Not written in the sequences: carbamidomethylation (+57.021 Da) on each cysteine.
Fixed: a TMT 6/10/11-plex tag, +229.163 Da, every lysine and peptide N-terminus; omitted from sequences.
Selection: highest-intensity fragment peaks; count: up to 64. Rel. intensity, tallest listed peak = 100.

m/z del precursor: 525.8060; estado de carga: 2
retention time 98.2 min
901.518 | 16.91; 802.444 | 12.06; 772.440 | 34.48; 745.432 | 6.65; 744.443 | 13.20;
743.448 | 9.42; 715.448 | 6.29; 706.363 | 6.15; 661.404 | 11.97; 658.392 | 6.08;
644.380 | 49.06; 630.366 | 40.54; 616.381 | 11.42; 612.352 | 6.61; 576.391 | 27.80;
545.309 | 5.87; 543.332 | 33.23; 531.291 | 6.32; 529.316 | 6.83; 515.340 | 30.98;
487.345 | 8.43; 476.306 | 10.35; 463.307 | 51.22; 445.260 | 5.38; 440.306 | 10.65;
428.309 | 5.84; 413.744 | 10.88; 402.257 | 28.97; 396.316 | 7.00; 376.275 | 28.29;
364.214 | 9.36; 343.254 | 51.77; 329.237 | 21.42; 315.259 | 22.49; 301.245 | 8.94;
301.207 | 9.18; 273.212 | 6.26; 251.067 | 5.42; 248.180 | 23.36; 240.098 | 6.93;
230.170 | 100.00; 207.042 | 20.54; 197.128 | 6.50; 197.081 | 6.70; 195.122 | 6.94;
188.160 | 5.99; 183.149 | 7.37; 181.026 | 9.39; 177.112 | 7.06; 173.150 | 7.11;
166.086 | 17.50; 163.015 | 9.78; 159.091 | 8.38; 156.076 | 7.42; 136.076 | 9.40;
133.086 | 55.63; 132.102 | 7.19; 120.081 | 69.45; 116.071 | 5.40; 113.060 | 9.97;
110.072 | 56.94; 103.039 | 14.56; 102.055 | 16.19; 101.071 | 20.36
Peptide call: VVETNFI
Estimated probability: 55%
Observed mass: 1049.597 Da
Peak labels: y1 at 132.102, b1 at 329.237, b2 at 428.309, b4 at 658.392, b5 at 772.440, a1 at 301.245, a5 at 744.443, E immonium at 102.055, F immonium at 120.081, whole tag at 230.170

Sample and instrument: Source species: Equus caballus. Sample details: material: saliva; mixed conditions: acute abdominal disease and healthy horses with pooled internal standard. The proteins were cleaved with trypsin. The mass spectrometer was Q Exactive Plus.